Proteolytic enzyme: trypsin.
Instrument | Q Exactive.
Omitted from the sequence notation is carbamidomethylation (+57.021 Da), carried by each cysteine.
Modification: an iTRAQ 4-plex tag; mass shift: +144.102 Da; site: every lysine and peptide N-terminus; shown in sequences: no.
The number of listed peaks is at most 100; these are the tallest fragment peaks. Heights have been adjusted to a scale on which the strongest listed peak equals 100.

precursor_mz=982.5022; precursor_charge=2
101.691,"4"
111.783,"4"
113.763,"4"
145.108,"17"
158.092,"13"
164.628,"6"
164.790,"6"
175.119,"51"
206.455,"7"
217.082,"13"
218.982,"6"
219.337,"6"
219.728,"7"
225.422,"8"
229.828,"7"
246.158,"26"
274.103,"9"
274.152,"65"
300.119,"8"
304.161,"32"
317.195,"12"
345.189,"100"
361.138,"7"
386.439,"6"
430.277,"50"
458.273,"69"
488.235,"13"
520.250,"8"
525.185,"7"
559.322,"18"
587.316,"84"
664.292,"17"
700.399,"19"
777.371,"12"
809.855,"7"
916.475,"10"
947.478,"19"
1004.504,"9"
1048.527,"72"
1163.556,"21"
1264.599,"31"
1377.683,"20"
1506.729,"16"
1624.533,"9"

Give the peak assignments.
175.12: y1 | 304.16: y2 | 664.29: y6 | 777.37: y7 | 947.48: y9 | 1048.53: y10 | 1163.56: y11 | 1264.60: y12 | 1377.68: y13 | 1506.73: y14 | 274.15: b1 | 345.19: b2 | 458.27: b3 | 587.32: b4 | 700.40: b5 | 916.48: b7 | 158.09: y1-17 | 246.16: a1 | 317.20: a2 | 430.28: a3 | 559.32: a4 | 217.08: int(TD) | 274.10: int(DTG) | 361.14: int(SGSE) | 145.11: intact tag

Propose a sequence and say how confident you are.
EALELTDTGLLSGSEER (confidence 99%)

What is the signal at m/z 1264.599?
The m/z 1264.599 peak is y12, meaning the last 12 residues (TDTGLLSGSEER), charge 1+.